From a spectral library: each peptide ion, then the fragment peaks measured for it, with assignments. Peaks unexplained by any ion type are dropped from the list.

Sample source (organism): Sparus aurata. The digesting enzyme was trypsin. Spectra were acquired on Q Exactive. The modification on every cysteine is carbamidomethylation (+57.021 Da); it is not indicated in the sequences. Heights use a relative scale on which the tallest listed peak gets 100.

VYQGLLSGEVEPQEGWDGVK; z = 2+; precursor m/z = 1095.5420
[226.12, 10.7%] int. PQ
[235.14, 8.8%] a2
[246.18, 8.4%] y2
[284.20, 11.6%] int. GLL
[299.17, 15.4%] int. QGL
[303.20, 12.2%] y3
[349.15, 11.3%] int. YQG
[355.16, 12.9%] int. EPQ
[391.20, 11.7%] b3
[418.23, 10.6%] y4
[448.22, 17.5%] b4
[661.33, 25.4%] y6
[713.29, 20.1%] int. PQEGWD
[790.37, 12.2%] y7
[997.47, 11.0%] y9-18
[1015.48, 100.0%] y9
[1144.51, 18.1%] y10
[1243.58, 14.4%] y11
[1429.65, 37.3%] y13
[1516.69, 54.9%] y14
[1629.77, 37.3%] y15
P(correct): 0.99

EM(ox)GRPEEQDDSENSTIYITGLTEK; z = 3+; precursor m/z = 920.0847
[258.14, 10.6%] y2-18
[276.15, 9.4%] y2
[377.20, 23.3%] y3
[472.19, 21.1%] b4-18
[490.21, 11.4%] b4
[490.29, 9.1%] y4
[547.31, 28.9%] y5
[599.23, 8.4%] int. PEEQD
[630.34, 9.2%] y6-18
[645.75, 11.9%] b11^2
[648.36, 50.9%] y6
[698.29, 8.1%] b6-18
[761.43, 38.0%] y7
[827.33, 8.5%] b7-18
[908.87, 9.6%] b16-18^2
[924.50, 100.0%] y8
[955.39, 8.3%] b8-18
[1037.58, 34.6%] y9
[1088.43, 10.0%] b9
[1138.63, 13.8%] y10
[1185.44, 10.4%] b10-18
[1203.45, 11.2%] b10
[1225.66, 24.2%] y11
[1290.48, 13.6%] b11
[1339.71, 10.3%] y12
[1340.71, 10.8%] y12 13C
[1450.72, 14.2%] y13-18
P(correct): 0.99